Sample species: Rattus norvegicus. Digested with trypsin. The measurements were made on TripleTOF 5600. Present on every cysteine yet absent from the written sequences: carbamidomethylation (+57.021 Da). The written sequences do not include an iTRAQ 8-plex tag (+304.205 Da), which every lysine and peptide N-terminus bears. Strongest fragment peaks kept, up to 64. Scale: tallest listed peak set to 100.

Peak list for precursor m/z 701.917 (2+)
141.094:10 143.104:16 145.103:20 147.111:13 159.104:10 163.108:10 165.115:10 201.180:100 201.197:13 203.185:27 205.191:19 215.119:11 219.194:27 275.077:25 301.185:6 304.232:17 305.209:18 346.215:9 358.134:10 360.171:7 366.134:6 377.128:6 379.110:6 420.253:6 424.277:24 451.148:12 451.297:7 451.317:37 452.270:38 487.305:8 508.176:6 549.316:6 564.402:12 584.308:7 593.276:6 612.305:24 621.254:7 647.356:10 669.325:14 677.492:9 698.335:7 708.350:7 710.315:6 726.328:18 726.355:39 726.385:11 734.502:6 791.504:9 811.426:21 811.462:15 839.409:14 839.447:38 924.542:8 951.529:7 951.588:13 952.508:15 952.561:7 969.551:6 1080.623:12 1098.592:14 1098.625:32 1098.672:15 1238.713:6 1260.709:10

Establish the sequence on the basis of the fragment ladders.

The precursor has m/z 701.917 and charge 2+, which gives a neutral mass of 1401.819 Da.

For the y series, read from the C-terminus and start from water plus a proton (19.018):
y1 451.317: +432.299 = K(+304.21)
y2 564.402: +113.085 = L/I
y3 677.492: +113.090 = L/I
y4 734.502: +57.010 = G
MH+ minus the last y ion: 668.32 = a stretch that the mass alone does not identify

The b series is read from the N-terminus and starts from a proton (1.007):
b2 612.305: +611.298 = a mass that would fit C(+57.02) + F, after taking off the terminal +304.21
b3 669.325: +57.020 = G
b4 726.355: +57.030 = G
b5 839.447: +113.092 = L/I
Difference between MH+ less water and the last b ion: 545.37 = a mass that would fit K(+304.21) + L/I

Reading, N- to C-terminus: [611.298 Da]GGLLK (unresolved stretches are given as masses). Read L as L or I.

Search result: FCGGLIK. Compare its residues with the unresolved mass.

611.298: [iTRAQ8plex]-FC[Carbamidomethyl], 611.304 by calculation
Total: 1401.826 Da calculated, 1401.819 Da from the precursor.

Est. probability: 0.99
Matched peaks: 305.209 is cleaved tag | 451.317 is y1 | 564.402 is y2 | 584.308 is a2 | 612.305 is b2 | 669.325 is b3 | 677.492 is y3 | 708.350 is b4-H2O | 726.355 is b4 | 734.502 is y4 | 839.447 is b5 | 952.508 is b6